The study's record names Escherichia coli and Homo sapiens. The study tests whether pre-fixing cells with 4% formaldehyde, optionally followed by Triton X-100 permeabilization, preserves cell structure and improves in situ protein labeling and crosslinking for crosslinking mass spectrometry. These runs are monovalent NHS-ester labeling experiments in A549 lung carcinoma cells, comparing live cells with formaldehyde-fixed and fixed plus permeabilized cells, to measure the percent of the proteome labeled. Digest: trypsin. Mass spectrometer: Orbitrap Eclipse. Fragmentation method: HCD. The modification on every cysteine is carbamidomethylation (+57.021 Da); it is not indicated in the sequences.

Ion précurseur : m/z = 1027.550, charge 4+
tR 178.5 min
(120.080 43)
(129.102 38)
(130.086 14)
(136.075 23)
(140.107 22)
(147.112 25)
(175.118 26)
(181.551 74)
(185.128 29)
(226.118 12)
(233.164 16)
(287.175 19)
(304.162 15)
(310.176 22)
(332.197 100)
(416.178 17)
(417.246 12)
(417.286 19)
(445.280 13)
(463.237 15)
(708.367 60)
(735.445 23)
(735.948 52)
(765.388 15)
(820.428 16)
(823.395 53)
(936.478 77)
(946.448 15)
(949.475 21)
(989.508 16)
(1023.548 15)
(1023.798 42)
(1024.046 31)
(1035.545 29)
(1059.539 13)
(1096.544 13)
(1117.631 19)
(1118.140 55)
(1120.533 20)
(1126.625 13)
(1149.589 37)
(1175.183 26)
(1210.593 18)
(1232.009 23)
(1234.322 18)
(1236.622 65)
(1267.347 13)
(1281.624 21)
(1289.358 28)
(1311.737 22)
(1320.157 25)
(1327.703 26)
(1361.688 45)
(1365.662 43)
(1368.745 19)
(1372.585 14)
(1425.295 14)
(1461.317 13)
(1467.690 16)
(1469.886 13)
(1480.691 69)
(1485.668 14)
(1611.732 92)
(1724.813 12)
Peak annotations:
129.102 y1-H2O
130.086 y1-NH3
136.075 immonium Y
147.112 y1
226.118 b2-H2O
310.176 y2
416.178 b4
735.445 y12^2+
946.448 b10
1059.539 b11
1117.631 y19^2+
1469.886 y12
Ranked matches:
  KDGN[+0.9840]ASGTTLLEALDCILPPTRPTDKPLRLPLQDVYK [0.40]
Measured neutral mass: 4106.171 Da